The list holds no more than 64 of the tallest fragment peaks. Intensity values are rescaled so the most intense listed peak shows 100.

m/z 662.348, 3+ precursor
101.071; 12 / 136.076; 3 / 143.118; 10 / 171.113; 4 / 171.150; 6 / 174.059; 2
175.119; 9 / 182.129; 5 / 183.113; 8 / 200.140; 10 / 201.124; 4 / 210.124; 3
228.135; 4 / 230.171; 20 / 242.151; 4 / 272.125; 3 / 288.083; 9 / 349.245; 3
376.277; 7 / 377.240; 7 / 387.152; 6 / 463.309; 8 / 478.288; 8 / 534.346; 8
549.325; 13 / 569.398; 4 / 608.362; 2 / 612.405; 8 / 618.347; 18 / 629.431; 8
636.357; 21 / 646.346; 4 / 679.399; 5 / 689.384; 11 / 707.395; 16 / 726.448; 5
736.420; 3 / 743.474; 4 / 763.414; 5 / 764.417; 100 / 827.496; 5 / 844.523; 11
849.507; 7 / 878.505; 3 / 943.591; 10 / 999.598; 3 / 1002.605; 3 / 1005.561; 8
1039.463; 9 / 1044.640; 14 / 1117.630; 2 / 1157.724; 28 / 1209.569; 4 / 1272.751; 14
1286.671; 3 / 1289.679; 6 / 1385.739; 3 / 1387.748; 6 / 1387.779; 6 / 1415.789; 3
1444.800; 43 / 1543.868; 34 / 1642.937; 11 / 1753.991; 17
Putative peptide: [+42.0106]-MDK[+229.1629]YDDLGLEASK[+229.1629] 90%
Mods: acetylation on the N-terminus, a TMT 6/10/11-plex tag on K3 and a TMT 6/10/11-plex tag on K13
Calculated mass: 1984.0229 Da
Share of listed intensity explained: 13%
Cleavages seen: 7 of 12
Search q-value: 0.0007
Taxon: Homo sapiens
Neutral mass: 1984.022 Da
Peaks accounted for: y1 +K[+229.1629] (376.277), y2 +S (463.309), y3 +A (534.346), b1 +[+42.0106]-M (174.059), b3 +DK[+229.1629] (646.346), b6 +YDD (1039.463), b8 +LG (1209.569), a3 (618.347), immonium Y (136.076), whole tag (230.171)

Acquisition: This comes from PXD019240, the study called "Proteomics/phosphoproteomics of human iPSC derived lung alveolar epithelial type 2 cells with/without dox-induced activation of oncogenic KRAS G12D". Sample source (organism): Homo sapiens. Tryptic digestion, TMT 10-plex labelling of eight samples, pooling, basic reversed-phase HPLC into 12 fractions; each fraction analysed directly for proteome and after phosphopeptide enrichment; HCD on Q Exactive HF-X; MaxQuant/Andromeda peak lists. Recorded for this sample: strain: iPSC line with NKX2-1 GFP and SFTPC tdTomato reporters; material: iPSC-derived alveolar epithelial type 2 cells; genotype: doxycycline-inducible KRAS G12D in AAVS1; extract: whole proteome; tmt mix: doxycycline vs vehicle. The protein sample was treated with trypsin for digestion. Which instrument? Q Exactive HF-X. The software merged each recognised isotope cluster into one peak at charge 1.